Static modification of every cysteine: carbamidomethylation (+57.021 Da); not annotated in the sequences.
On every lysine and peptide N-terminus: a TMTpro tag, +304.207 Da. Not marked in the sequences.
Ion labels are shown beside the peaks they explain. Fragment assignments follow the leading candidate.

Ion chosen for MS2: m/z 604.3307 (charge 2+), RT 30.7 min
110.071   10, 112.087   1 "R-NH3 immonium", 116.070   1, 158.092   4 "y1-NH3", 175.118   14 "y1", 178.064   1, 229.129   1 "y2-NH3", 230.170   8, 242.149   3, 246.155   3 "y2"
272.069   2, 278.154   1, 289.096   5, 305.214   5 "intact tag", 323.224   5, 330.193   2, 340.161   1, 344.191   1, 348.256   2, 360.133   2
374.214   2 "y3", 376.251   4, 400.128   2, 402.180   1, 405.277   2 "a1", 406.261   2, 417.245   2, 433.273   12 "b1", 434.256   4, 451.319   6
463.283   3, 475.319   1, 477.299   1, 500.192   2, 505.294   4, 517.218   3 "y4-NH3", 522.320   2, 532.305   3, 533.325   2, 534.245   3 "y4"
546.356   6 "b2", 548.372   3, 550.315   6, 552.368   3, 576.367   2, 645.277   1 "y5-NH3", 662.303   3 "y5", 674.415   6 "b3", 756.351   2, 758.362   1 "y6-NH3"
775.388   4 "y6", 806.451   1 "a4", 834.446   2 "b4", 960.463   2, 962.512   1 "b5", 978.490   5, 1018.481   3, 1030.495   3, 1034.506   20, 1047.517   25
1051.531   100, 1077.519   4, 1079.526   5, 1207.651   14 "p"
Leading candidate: QLQCQAR, probability 99%
Formula: C43[13C]7H87N15[15N]2O15S
Monoisotopic mass: 1206.6464 Da
Precursor mass error: +0.4 ppm
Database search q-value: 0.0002
Source protein: Golgb1 protein (Golgb1, B2RWW2)
Position in protein: 1229-1235
Organism: Mus musculus
Order taken from the database: none

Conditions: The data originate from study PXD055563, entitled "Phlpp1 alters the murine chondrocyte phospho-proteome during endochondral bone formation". The biological material was derived from Mus musculus. Sample details: material: chondrocytes; extract: total protein (unenriched); fraction: 11. The peptides come from proteins digested with trypsin. MS instrument: Orbitrap Fusion Lumos.